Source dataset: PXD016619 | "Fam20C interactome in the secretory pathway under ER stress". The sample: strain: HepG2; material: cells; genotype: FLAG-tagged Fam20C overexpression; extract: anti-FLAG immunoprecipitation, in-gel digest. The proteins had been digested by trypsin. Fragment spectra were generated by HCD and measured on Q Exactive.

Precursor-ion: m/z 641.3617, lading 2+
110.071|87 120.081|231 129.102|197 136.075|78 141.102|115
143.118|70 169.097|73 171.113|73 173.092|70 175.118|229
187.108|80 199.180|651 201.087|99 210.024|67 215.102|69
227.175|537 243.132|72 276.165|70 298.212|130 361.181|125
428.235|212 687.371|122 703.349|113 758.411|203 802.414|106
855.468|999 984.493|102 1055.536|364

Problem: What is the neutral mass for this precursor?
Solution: 1280.709 Da, calculated as (m/z − 1.00728) × 2.

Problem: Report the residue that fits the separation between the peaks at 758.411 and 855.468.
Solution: The difference is 97.057, which corresponds to proline (P), residue mass 97.053.

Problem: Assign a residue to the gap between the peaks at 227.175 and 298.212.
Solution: Subtraction gives 71.037, which matches the residue mass of alanine (A) (71.037).

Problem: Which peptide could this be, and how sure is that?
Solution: LLAEPAGGLVGER (99%)

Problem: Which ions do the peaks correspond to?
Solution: 141.10 [internal PA-CO] | 143.12 [internal GL-CO] | 169.10 [internal PA] | 171.11 [internal GL] | 173.09 [internal AE-CO] | 175.12 [y1+] | 199.18 [a2+] | 201.09 [internal AE] | 227.18 [b2+] | 298.21 [b3+] | 361.18 [y3+] | 428.24 [y9++] | 687.37 [y7+] | 758.41 [y8+] | 855.47 [y9+] | 984.49 [y10+] | 1055.54 [y11+]

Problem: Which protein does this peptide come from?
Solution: Inositol-tetrakisphosphate 1-kinase (ITPK1, Q13572), residues 341 to 353.

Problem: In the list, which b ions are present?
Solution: b2 and b3.